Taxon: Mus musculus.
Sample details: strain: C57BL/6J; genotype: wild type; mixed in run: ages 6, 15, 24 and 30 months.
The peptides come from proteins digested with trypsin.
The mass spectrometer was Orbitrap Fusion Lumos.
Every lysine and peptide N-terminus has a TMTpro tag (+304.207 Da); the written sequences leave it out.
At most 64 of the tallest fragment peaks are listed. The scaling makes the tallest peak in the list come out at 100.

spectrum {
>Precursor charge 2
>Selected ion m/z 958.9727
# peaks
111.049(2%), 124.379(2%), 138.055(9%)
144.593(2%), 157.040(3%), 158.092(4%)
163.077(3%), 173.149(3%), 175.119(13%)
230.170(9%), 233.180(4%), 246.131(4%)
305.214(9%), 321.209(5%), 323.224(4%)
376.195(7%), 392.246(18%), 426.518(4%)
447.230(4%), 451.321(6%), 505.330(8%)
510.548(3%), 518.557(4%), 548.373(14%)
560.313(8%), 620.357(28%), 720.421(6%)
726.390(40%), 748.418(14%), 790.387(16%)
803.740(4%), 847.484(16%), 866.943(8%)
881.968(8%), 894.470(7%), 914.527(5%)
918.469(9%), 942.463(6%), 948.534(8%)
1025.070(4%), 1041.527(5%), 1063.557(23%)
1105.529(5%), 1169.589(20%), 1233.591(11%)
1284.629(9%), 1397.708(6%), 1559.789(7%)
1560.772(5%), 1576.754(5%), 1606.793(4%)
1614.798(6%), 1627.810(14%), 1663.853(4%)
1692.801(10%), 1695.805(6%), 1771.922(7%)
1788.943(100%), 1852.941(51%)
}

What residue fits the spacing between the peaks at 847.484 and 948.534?
The two peaks differ by 101.050; this matches threonine (T), residue mass 101.048.

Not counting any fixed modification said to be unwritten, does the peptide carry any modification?
Affirmative: oxidation on M8 and oxidation on M9.

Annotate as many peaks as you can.
m/z 158.092: y1-NH3
m/z 175.119: y1
m/z 305.214: tag ion
m/z 376.195: y3
m/z 392.246: b1
m/z 447.230: y4
m/z 505.330: b2
m/z 560.313: y5
m/z 620.357: b3
m/z 720.421: a4
m/z 748.418: b4
m/z 790.387: y7-CH4SO
m/z 847.484: b5
m/z 948.534: b6
m/z 1063.557: b7
m/z 1105.529: y10-CH4SO
m/z 1233.591: y11-CH4SO

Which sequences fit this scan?
SLDQVTDM[Oxidation]M[Oxidation]IANSR (prob. 99%)

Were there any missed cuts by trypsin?
There are none.

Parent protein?
Partitioning defective 6 homolog beta (Pard6b, Q9JK83), residues 227 to 240.

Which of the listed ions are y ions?
y1, y3, y4 and y5.